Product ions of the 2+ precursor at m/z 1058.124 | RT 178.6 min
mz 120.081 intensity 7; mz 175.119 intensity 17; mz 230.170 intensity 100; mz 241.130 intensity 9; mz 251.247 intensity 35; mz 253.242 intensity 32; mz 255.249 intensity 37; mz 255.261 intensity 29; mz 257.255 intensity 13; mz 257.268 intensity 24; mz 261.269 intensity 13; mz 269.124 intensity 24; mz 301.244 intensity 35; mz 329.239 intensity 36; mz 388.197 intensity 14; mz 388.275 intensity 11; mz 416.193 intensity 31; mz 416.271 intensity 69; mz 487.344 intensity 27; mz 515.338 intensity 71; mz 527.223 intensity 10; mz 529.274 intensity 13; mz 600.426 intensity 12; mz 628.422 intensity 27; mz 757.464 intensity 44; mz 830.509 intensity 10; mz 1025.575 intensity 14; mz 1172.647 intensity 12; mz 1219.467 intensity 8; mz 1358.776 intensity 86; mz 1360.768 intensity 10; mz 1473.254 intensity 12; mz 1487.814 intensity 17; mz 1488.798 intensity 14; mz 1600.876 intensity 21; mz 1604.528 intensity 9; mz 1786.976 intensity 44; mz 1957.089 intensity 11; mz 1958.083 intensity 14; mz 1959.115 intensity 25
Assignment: [TMT6plex]-VSVIEPGNFIVATGILTR
Estimated probability: 99%
Mods: a TMT 6/10/11-plex tag on the N-terminus
Formula: C94[13C]4H164N23[15N]O27
Matched intensity: 63%
Bonds covered: 9 of 17
Stretches of unproven order: P6-N8, V11-T17
Annotated peaks: 230.170 tag ion, 1358.776 y13, 515.338 b3, 416.271 b2, 757.464 b5, 329.239 b1, 301.244 a1, 416.193 internal PGNF, 487.344 a3, 628.422 b4, 269.124 internal PGN, 1487.814 y14, 175.119 y1, 1025.575 b8, 529.274 internal PGNFI, 600.426 a4, 1172.647 b9, 388.275 a2, 830.509 y8, 120.081 F immonium

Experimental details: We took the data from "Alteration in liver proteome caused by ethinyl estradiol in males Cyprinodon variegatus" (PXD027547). Sample source (organism): Cyprinodon variegatus. Sample details: run type: fraction series; material: liver; sex: male; TMT mix: 5 ethinyl estradiol 100 ng/L pools and 5 solvent control (DMSO) pools; time: 7 days exposure. Proteolysis: trypsin. Acquisition was done on LTQ Orbitrap Elite.